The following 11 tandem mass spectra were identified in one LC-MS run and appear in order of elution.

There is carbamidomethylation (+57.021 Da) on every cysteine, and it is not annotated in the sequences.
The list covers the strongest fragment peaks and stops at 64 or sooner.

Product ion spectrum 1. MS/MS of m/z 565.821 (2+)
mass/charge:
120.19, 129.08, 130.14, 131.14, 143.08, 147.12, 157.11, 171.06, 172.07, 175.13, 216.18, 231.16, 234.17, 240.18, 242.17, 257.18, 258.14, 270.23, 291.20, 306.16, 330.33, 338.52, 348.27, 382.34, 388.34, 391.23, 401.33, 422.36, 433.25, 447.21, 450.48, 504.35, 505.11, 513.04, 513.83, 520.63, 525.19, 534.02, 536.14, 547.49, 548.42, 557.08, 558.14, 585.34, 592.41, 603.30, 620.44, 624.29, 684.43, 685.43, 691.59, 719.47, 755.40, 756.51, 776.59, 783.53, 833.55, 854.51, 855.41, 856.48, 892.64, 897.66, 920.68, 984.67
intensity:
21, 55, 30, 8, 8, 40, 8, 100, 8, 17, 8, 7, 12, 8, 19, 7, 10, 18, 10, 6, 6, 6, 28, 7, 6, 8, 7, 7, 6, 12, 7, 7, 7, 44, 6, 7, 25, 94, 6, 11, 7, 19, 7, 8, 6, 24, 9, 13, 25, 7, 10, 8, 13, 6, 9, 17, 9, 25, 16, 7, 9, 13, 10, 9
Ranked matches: {"RPM(ox)VAIVGGSK": "99%"}
Bond coverage: 6 of 10
Peak assignments: 129.08 [a1], 147.12 [y1], 216.18 [y2-H2O], 234.17 [y2], 291.20 [y3], 348.27 [y4], 401.33 [b3], 447.21 [y5], 557.08 [parent-H2O++], 684.43 [b6], 685.43 [b6 13C], 783.53 [b7], 897.66 [b9], 984.67 [b10]

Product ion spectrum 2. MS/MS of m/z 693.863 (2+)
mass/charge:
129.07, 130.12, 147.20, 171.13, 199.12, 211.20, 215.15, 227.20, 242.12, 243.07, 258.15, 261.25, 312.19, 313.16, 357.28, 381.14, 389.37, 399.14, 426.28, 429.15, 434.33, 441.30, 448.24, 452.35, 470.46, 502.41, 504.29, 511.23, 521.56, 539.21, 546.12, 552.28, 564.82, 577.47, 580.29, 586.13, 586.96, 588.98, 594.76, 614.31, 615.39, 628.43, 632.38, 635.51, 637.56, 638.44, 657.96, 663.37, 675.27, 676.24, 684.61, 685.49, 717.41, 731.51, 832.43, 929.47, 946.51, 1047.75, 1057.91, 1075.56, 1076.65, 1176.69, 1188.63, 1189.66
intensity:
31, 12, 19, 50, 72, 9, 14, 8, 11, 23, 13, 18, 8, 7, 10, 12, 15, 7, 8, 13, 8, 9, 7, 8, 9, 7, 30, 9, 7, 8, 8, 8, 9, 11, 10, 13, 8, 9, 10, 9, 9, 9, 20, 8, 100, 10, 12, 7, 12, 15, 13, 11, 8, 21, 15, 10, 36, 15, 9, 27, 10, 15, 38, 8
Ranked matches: {"VVIENTVQNENK": "99%"}
Bond coverage: 9 of 11
Peak assignments: 129.07 [y1-H2O], 147.20 [y1], 171.13 [a2], 199.12 [b2], 261.25 [y2], 312.19 [b3], 441.30 [b4], 504.29 [y4], 594.76 [y10++], 614.31 [y5-H2O], 628.43 [a6], 632.38 [y5], 731.51 [y6], 832.43 [y7], 929.47 [y8-NH3], 946.51 [y8], 1075.56 [y9], 1076.65 [y9 13C], 1188.63 [y10], 1189.66 [y10 13C]

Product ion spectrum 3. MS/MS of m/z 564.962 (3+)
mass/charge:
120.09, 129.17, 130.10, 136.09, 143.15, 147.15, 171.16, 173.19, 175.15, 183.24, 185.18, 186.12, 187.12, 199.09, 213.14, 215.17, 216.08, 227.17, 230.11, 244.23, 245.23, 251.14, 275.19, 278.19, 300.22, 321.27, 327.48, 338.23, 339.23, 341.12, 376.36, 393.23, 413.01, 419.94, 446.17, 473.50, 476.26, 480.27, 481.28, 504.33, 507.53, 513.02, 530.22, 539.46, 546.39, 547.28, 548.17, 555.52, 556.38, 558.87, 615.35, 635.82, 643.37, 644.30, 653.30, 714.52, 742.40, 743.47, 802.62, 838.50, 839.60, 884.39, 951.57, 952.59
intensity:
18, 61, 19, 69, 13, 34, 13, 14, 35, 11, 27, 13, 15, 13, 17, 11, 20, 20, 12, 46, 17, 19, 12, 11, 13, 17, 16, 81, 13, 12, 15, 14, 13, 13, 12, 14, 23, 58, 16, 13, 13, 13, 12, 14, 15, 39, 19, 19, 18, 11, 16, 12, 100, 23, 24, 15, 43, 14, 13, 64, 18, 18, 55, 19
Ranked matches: {"HLDNYVIGQNYTKK": "99%"}
Bond coverage: 10 of 13
Peak assignments: 129.17 [y1-H2O], 136.09 [immonium Y], 147.15 [y1], 251.14 [b2], 275.19 [y2], 338.23 [a3], 376.36 [y3], 480.27 [b4], 481.28 [b4 13C], 539.46 [y4], 615.35 [a5], 643.37 [b5], 644.30 [b5 13C], 653.30 [y5], 742.40 [b6], 743.47 [b6 13C], 838.50 [y7], 839.60 [y7 13C], 951.57 [y8], 952.59 [y8 13C]

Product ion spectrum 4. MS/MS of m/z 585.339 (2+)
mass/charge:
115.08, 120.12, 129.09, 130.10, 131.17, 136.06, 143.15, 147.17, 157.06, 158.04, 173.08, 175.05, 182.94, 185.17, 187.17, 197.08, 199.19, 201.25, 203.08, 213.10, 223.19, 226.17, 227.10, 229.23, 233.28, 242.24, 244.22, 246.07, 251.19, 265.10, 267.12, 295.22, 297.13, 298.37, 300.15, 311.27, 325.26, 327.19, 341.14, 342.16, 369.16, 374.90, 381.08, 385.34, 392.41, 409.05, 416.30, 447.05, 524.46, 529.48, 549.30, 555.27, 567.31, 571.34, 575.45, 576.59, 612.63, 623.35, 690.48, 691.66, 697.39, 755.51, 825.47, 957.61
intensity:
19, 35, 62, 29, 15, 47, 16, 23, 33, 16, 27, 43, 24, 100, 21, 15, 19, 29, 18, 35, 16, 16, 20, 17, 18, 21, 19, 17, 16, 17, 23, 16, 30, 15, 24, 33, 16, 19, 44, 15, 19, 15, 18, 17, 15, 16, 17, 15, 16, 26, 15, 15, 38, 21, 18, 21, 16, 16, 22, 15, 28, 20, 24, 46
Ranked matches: {"LVSSVIHVMGK": "95%"}
Bond coverage: 5 of 10
Peak assignments: 129.09 [y1-H2O], 147.17 [y1], 185.17 [a2], 187.17 [y2-NH3], 213.10 [b2], 300.15 [b3], 369.16 [b4-H2O], 392.41 [y7++], 416.30 [y4-H2O], 571.34 [y5], 576.59 [parent-H2O++], 957.61 [y9]

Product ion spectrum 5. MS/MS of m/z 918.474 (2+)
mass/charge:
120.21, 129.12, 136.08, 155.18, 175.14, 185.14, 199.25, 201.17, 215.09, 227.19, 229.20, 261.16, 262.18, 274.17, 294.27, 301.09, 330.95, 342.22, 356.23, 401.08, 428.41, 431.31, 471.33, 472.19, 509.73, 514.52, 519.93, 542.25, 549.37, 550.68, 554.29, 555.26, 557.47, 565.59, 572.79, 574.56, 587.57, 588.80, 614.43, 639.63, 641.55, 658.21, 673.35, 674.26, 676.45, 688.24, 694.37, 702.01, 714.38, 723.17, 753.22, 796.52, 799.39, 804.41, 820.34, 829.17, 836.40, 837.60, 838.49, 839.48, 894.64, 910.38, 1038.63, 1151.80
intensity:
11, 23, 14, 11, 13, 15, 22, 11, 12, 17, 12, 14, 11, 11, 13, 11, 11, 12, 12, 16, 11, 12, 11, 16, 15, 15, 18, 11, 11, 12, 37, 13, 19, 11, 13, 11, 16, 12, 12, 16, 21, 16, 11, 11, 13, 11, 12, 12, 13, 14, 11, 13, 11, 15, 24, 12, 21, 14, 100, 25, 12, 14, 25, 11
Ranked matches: {"LIEEEALKENTYEVR": "99%"}
Bond coverage: 8 of 14
Peak assignments: 136.08 [immonium Y], 175.14 [y1], 199.25 [a2], 227.19 [b2], 274.17 [y2], 356.23 [b3], 549.37 [y4-NH3], 614.43 [b5], 676.45 [y11++], 910.38 [y7], 1038.63 [y8 or b9-NH3], 1151.80 [y9]

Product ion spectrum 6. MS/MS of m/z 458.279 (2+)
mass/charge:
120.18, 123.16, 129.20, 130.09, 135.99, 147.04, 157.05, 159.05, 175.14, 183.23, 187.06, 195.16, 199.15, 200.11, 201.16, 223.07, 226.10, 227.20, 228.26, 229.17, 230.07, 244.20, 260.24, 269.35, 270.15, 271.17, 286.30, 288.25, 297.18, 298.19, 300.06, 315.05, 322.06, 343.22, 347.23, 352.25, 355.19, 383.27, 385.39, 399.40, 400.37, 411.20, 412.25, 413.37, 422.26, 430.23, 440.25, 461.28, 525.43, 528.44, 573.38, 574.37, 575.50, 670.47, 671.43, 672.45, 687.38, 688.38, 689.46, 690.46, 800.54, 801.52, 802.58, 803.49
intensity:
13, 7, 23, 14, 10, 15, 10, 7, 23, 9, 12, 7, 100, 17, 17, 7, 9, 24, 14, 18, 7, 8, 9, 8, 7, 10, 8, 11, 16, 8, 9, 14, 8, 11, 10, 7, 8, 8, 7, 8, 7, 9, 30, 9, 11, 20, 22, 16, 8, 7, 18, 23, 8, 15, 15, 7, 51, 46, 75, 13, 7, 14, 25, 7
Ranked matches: {"IIDINSIK": "99%"}
Bond coverage: 7 of 7
Peak assignments: 147.04 [y1], 199.15 [a2], 227.20 [b2], 260.24 [y2], 347.23 [y3], 461.28 [y4], 574.37 [y5], 575.50 [y5 13C], 671.43 [y6-H2O], 689.46 [y6], 690.46 [y6 13C], 802.58 [y7], 803.49 [y7 13C]

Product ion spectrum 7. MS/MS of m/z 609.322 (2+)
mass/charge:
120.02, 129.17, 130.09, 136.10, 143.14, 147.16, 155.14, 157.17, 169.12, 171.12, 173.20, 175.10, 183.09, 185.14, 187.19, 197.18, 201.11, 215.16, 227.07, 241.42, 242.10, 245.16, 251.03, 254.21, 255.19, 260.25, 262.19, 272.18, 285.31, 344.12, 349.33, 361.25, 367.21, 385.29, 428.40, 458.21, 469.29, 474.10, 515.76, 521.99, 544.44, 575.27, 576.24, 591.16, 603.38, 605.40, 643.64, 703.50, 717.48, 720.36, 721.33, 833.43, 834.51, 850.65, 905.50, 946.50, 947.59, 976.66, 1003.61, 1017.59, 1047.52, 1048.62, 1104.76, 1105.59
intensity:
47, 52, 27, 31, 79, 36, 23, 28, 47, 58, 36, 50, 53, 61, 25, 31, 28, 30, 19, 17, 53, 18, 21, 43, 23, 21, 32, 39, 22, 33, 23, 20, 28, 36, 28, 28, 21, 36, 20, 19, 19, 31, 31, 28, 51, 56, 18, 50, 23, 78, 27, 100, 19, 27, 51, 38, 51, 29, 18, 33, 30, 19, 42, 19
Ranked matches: {"LSALLDEATER": "99%"}
Bond coverage: 7 of 10
Peak assignments: 157.17 [y1-H2O], 173.20 [a2], 175.10 [y1], 183.09 [b2-H2O], 201.11 [b2], 254.21 [b3-H2O], 272.18 [b3], 367.21 [b4-H2O], 385.29 [b4], 458.21 [y4-H2O], 605.40 [y5], 720.36 [y6], 721.33 [y6 13C], 833.43 [y7], 834.51 [y7 13C], 946.50 [y8], 1017.59 [y9], 1104.76 [y10], 1105.59 [y10 13C]

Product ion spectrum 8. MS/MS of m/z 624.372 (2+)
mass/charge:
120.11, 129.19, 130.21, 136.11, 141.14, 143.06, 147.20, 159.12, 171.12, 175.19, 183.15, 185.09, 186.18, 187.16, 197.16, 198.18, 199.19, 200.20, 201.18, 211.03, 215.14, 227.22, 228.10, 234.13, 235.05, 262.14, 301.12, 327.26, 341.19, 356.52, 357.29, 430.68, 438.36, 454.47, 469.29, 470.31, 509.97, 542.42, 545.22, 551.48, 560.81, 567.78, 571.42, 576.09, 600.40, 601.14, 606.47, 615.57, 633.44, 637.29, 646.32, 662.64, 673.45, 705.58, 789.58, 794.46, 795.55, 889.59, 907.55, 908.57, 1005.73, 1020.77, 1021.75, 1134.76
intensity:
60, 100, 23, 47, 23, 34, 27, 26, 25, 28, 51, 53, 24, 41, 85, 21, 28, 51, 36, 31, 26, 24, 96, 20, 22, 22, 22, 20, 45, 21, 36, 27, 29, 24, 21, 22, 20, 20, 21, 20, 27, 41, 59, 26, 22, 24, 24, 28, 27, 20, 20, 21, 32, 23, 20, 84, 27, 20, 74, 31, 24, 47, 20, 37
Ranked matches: {"INIINEIYKK": "99%"}
Bond coverage: 6 of 9
Peak assignments: 129.19 [y1-H2O], 136.11 [immonium Y], 147.20 [y1], 200.20 [a2], 211.03 [b2-NH3], 228.10 [b2], 341.19 [b3], 438.36 [y3], 454.47 [b4 or y7++], 567.78 [y9++], 615.57 [parent-H2O++], 794.46 [y6], 795.55 [y6 13C], 889.59 [y7-H2O], 907.55 [y7], 908.57 [y7 13C], 1020.77 [y8], 1021.75 [y8 13C], 1134.76 [y9]

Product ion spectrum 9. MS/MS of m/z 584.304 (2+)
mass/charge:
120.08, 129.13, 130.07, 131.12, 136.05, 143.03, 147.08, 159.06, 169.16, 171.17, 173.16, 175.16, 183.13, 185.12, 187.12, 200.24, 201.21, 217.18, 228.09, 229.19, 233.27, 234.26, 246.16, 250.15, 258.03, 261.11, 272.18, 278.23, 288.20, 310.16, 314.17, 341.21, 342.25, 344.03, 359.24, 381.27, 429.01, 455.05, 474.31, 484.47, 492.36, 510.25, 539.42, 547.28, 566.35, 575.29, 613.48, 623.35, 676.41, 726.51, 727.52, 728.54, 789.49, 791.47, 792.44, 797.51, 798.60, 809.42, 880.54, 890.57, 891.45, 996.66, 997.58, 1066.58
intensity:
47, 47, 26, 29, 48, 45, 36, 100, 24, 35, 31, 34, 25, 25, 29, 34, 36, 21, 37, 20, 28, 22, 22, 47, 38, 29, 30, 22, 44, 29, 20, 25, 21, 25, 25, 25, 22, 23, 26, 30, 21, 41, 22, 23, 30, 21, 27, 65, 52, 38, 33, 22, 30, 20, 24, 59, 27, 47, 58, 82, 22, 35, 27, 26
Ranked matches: {"NYTISDVISR": "90%"}
Bond coverage: 4 of 9
Peak assignments: 136.05 [immonium Y], 175.16 [y1], 250.15 [a2], 261.11 [b2-NH3], 278.23 [b2], 474.31 [y4 or b4-H2O], 492.36 [b4], 575.29 [parent-H2O++], 676.41 [y6], 789.49 [y7], 890.57 [y8], 891.45 [y8 13C]

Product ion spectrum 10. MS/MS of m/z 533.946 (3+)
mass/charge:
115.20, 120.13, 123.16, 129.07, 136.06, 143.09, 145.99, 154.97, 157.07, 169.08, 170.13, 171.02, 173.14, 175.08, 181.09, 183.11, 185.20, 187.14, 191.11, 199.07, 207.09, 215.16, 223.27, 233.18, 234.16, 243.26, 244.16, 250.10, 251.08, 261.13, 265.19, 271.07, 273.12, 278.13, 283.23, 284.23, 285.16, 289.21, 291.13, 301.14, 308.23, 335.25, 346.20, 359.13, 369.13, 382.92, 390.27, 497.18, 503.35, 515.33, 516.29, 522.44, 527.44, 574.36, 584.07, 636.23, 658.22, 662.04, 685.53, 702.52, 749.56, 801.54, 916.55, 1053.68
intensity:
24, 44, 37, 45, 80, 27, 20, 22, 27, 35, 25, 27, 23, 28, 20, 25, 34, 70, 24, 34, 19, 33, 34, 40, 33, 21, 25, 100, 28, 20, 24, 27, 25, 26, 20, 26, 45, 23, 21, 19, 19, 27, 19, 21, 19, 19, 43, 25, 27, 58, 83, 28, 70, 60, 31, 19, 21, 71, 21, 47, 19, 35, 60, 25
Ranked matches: {"NYGVLHDVQALTNR": "99%"}
Bond coverage: 12 of 13
Peak assignments: 136.06 [immonium Y], 175.08 [y1], 250.10 [a2], 261.13 [b2-NH3], 278.13 [b2], 289.21 [y2], 335.25 [b3], 390.27 [y3], 503.35 [y4], 527.44 [y9++], 574.36 [y5], 584.07 [y10++], 662.04 [y12++], 702.52 [y6], 801.54 [y7], 916.55 [y8], 1053.68 [y9]

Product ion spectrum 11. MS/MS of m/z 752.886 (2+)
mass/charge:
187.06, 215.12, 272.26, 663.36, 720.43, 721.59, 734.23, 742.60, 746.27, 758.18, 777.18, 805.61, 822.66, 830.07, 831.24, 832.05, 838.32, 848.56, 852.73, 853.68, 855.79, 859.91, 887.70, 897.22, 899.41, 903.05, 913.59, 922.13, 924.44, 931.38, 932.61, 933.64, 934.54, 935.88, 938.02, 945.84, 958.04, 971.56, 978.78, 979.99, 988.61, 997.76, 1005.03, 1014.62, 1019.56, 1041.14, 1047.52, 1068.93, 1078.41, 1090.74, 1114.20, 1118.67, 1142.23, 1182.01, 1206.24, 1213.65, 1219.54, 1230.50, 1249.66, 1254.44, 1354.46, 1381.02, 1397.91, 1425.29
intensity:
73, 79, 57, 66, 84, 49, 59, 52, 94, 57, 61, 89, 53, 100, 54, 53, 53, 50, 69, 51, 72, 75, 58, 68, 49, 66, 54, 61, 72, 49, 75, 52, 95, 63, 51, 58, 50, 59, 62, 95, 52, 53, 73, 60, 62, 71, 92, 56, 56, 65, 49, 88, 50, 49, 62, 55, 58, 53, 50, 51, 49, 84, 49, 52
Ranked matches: {"DVATALEEQYLPR": "90%"}
Bond coverage: 7 of 12
Peak assignments: 187.06 [a2], 215.12 [b2], 272.26 [y2], 805.61 [y6], 934.54 [y7], 1047.52 [y8], 1118.67 [y9], 1219.54 [y10]

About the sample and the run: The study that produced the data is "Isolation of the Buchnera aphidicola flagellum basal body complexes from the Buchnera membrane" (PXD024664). Sample from Buchnera aphidicola str. APS (Acyrthosiphon pisum). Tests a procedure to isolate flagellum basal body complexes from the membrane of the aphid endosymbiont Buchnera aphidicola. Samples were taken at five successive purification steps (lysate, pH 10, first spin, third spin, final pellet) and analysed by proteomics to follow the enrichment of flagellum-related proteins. Recorded for this sample: strain: APS (symbiont of Acyrthosiphon pisum); material: Buchnera cells isolated from pea aphids; host: Acyrthosiphon pisum line LSR1, 4th instar. The digesting enzyme was trypsin. MS/MS acquired on Orbitrap Fusion. Fragment m/z values are accurate only to about 0.5.